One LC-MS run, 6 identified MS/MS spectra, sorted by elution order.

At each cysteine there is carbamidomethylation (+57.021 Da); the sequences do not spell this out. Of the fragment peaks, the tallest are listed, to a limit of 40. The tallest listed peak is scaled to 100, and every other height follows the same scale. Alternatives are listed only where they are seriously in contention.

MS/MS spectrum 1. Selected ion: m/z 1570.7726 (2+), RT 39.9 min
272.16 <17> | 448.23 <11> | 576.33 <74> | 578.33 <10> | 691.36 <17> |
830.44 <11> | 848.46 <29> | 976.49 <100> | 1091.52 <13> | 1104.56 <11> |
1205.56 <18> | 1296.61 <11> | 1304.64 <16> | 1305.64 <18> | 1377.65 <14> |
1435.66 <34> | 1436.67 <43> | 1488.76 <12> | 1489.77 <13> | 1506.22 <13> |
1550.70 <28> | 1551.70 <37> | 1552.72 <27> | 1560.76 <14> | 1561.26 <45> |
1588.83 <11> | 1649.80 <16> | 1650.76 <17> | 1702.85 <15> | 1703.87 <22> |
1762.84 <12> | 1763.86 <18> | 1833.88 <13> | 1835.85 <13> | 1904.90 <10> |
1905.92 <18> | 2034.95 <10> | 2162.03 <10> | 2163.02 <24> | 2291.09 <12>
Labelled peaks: y4 at 576.33, y5 +D at 691.36, y8 +GVE at 976.49, y9 +D at 1091.52, y10 +N at 1205.56, y12 +MV at 1435.66, y13 +D at 1550.70, y15 +LV at 1762.84, y17 +AA at 1904.90, b3 +TLG at 272.16, b8 at 848.46, b10 +QQ at 1104.56, b12 +EA at 1304.64, b14 +AL at 1488.76, b16 +VD at 1702.85, b17 +M at 1833.88, b20 +VND at 2162.03, b8-H2O at 830.44, precursor-NH3 2+ at 1560.76, b12 isotope at 1305.64, y12 isotope at 1436.67, b14 isotope at 1489.77, y13 isotope at 1551.70, precursor-NH3 2+ isotope at 1561.26, y17 isotope at 1905.92, b20 isotope at 2163.02
Leading candidate: TLGLYGKDQQEAALVDMVNDGVEDLRCK picked at isotope +3, probability 0.99
Modified residues: only the fixed ones
Elemental formula: C132H217N37O47S2
From protein: Glutathione S-transferase P (GSTP1, P09211)

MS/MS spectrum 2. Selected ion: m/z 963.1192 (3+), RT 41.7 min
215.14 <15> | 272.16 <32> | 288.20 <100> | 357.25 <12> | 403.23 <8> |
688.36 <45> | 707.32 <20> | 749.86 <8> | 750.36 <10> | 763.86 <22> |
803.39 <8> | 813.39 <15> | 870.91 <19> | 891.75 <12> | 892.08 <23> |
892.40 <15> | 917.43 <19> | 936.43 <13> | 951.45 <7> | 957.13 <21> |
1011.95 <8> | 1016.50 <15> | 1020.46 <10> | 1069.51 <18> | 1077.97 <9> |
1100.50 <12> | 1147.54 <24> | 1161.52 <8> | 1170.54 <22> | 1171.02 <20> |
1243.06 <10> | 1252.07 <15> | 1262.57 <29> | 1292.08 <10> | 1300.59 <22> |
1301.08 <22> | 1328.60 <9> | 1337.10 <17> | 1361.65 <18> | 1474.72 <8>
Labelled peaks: y2 +LR at 288.20, y3 +D at 403.23, y6 +GVE at 688.36, y7 +D at 803.39, y8 +N at 917.43, y9 +V at 1016.50, y10 +M at 1147.54, y11 +D at 1262.57, y12 +V at 1361.65, y13 +L at 1474.72, y16 2+ +E[+37.9469]AA at 892.40, y18 2+ +QQ at 1020.46, y19 2+ +D at 1077.97, y21 2+ +GK at 1170.54, y22 2+ +Y at 1252.07, y24 2+ +GL at 1337.10, b2 +TL at 215.14, b3 +G at 272.16, b13 2+ at 707.32, b14 2+ +L at 763.86, b15 2+ +V at 813.39, b16 2+ +D at 870.91, b17 2+ +M at 936.43, b20 2+ +VND at 1100.50, b23 2+ +GVE at 1243.06, b24 2+ +D at 1300.59, y18-NH3 2+ at 1011.95, y21-H2O 2+ at 1161.52, y24-NH3 2+ at 1328.60, b24-NH3 2+ at 1292.08, precursor-H2O 3+ at 957.13
Leading candidate: TLGLYGKDQQEAALVDMVNDGVEDLR and a calcium ion in place of two protons (+37.947 Da), position not fixed by the fragments, probability 0.90
From protein: Glutathione S-transferase P (GSTP1, P09211)

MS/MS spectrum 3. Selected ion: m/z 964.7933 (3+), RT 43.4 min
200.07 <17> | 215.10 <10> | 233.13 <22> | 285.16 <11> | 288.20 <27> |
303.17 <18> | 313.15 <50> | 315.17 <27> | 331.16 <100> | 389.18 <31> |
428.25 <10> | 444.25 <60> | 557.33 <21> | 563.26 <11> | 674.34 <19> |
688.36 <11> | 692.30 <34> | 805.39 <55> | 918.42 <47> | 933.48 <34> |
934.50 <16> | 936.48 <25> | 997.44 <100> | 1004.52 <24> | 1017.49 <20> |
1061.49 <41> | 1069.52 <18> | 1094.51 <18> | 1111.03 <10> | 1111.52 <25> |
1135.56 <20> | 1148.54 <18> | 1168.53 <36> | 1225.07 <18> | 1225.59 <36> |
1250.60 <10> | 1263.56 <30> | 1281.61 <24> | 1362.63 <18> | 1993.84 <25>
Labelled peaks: y4 at 563.26, y5 +E at 692.30, y6 +L at 805.39, y7 +K at 933.48, y8 +A at 1004.52, y9 +M at 1135.56, y10 +D at 1250.60, y16 at 1993.84, y16 2+ at 997.44, y17 2+ +K at 1061.49, y18 2+ +V at 1111.03, y19 2+ +D at 1168.53, y20 2+ +L at 1225.07, y21 2+ +L at 1281.61, b3 +[+43.0058]-SSI at 331.16, b4 +L at 444.25, b5 +L at 557.33, b2-H2O at 200.07, b3-H2O at 313.15, a3 at 303.17, int. DV at 215.10, y18 2+ isotope at 1111.52
Leading candidate: [+43.0058]-SSILLDVKPWDDETDMAKLEECVR, probability 0.90
Modified residues: carbamylation on the N-terminus
Elemental formula: C123H198N32O44S2
From protein: Elongation factor 1-beta (EEF1B2, P24534)

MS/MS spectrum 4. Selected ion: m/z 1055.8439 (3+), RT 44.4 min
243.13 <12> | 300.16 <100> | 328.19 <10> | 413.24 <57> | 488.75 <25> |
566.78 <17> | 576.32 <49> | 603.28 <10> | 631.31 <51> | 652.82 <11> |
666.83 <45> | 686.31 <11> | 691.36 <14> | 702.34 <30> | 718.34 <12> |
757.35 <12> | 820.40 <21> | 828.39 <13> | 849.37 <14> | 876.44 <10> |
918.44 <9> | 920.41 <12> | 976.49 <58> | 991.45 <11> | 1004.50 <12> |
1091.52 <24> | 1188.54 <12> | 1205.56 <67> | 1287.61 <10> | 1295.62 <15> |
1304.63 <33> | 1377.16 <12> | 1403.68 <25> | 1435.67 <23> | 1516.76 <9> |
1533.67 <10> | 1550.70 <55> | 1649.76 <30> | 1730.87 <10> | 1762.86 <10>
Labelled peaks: y4 at 576.32, y5 +D at 691.36, y6 +E at 820.40, y8 +GV at 976.49, y8 2+ at 488.75, y9 +D at 1091.52, y10 +N at 1205.56, y10 2+ at 603.28, y11 +V at 1304.63, y11 2+ at 652.82, y12 +M at 1435.67, y12 2+ at 718.34, y13 +D at 1550.70, y14 +V at 1649.76, y24 2+ at 1377.16, b2 +[+27.9949]-TL at 243.13, b3 +G at 300.16, b4 +L at 413.24, b8 at 876.44, b9 +Q at 1004.50, b10 2+ +Q at 566.78, b11 2+ +E at 631.31, b12 2+ +A at 666.83, b13 +A at 1403.68, b13 2+ at 702.34, b14 +L at 1516.76, b16 +VD at 1730.87, y10-NH3 at 1188.54, y11-NH3 at 1287.61, y13-NH3 at 1533.67, int. LVD at 328.19
Leading candidate: [+27.9949]-TLGLYGKDQQEAALVDMVNDGVEDLRCK, probability 0.90
Modified residues: formylation on the N-terminus
Elemental formula: C133H217N37O48S2
From protein: Glutathione S-transferase P (GSTP1, P09211)

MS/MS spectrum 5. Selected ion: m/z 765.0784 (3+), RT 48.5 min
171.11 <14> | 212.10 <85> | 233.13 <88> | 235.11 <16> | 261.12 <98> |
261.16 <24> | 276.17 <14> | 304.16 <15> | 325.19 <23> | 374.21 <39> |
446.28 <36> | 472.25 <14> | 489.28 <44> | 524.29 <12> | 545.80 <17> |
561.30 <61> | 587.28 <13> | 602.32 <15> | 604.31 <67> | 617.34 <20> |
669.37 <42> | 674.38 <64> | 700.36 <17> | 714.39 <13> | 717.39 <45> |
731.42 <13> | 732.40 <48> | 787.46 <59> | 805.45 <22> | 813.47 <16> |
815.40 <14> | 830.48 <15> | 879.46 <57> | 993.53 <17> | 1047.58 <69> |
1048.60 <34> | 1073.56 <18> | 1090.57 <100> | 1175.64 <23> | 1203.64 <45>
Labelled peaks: y2 +NK at 261.16, y4 +GK[+43.0058] at 489.28, y5 +D at 604.31, y6 +L at 717.39, y7 +L at 830.48, y8 +Y at 993.53, y9 2+ +P at 545.80, y18 2+ at 1073.56, b2 +FK at 276.17, b6 at 732.40, b7 +F at 879.46, b9 +PN at 1090.57, b10 +L at 1203.64, b10 2+ at 602.32, y4-NH3 at 472.25, y5-NH3 at 587.28, y6-NH3 at 700.36, b6-H2O at 714.39, a10 at 1175.64, int. PN at 212.10, int. PY-CO at 233.13, int. PY at 261.12, int. LPY at 374.21
Leading candidate: FKLDLDFPNLPYLLDGK[+43.0058]NK, probability 0.90
Modified residues: carbamylation on K17
Elemental formula: C108H165N25O30
From protein: Glutathione S-transferase Mu 3 (GSTM3, P21266)

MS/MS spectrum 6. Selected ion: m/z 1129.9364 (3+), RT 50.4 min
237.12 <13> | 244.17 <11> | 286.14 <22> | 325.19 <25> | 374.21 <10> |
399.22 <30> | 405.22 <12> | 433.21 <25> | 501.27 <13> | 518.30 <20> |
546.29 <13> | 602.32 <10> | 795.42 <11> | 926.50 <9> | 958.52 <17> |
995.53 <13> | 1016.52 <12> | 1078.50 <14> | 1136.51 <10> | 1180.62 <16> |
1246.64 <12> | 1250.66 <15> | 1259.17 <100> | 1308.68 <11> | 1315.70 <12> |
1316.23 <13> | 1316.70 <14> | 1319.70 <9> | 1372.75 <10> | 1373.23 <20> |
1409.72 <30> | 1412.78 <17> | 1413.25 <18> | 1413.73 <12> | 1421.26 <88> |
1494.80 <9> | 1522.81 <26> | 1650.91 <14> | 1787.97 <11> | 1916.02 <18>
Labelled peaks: y6 at 795.42, y10 at 1180.62, y11 +Q at 1308.68, y12 +T at 1409.72, y13 +I at 1522.81, y14 +K at 1650.91, y15 +H at 1787.97, y17 +GA at 1916.02, y17 2+ at 958.52, y22 2+ at 1259.17, y23 2+ +L at 1315.70, y24 2+ +N at 1372.75, y25 2+ +P at 1421.26, y26 2+ +F at 1494.80, b4 at 399.22, b5 +F at 546.29, y22-NH3 2+ at 1250.66, a5 at 518.30, int. GLD at 286.14, int. PNL at 325.19, int. LPY at 374.21, int. GLDF at 433.21, int. PYLID at 602.32
Leading candidate: LGLDFPNLPYLIDGAHKITQSNAILCYIAR picked at isotope +1, probability 0.90
Modified residues: only the fixed ones
Elemental formula: C155H244N40O43S

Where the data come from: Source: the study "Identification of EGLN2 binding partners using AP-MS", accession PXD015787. Derived from Homo sapiens. The study seeks substrates of the prolyl hydroxylase EglN2 in triple negative breast cancer by trapping enzyme-substrate complexes with DMOG (plus hypoxia) treatment. GST-control or GST-EglN2 pull-downs from HIF-1α-depleted breast cancer cells, under normoxia or hypoxia + DMOG, were analysed by LC-MS/MS to find binding partners. The sample: material: cell lysate GST pull-down; extract: GST affinity purification, tryptic peptides. Proteins were digested with trypsin. The peptide ions were fragmented by HCD; the mass spectrometer was Q Exactive.